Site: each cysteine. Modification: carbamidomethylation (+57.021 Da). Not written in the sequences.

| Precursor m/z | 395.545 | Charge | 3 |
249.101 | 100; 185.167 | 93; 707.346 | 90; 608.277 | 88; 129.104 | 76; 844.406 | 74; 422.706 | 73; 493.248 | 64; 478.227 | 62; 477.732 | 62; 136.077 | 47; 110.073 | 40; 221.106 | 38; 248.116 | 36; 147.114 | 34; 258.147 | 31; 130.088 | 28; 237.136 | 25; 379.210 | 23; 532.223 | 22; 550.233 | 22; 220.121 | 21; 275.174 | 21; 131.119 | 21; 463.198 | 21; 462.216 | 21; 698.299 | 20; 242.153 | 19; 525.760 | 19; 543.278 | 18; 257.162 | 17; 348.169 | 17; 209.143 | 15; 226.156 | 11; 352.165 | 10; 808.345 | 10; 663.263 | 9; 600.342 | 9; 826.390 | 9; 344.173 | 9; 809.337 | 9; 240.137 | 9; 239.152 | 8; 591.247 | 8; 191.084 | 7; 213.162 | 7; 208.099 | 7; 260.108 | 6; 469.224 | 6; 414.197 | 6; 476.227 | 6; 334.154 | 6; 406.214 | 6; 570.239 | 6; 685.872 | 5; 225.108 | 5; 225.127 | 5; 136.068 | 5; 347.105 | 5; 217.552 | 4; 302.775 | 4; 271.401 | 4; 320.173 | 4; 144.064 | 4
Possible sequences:
  VLQHVDSMQK	99%
PTMs: none | Monoisotopic mass: 1183.6019 Da | Share of listed intensity explained: 65% | Cleavages seen: 9 of 9 | Species: Homo sapiens
Peaks accounted for: Imm-H at 110.073; y1-H2O at 129.104; y1-NH3 at 130.088; y1 at 147.114; a2 at 185.167; int(HV-CO) at 209.143; b2 at 213.162; int(HV) at 237.136; int(LQ) at 242.153; y2-H2O at 257.162; y2-NH3 at 258.147; int(MQ) at 260.108; y2 at 275.174; int(HVD) at 352.165; int(LQH) at 379.210; y3 at 406.214; y7-NH3++ at 414.197; y7++ at 422.706; y4-NH3 at 476.227; y8-H2O++ at 477.732; y8-NH3++ at 478.227; y4 at 493.248; y9++ at 543.278; y5-NH3 at 591.247; y5 at 608.277; y6 at 707.346; y7-H2O at 826.390; y7 at 844.406

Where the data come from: Sample organism: Homo sapiens. The fragmentation method was HCD.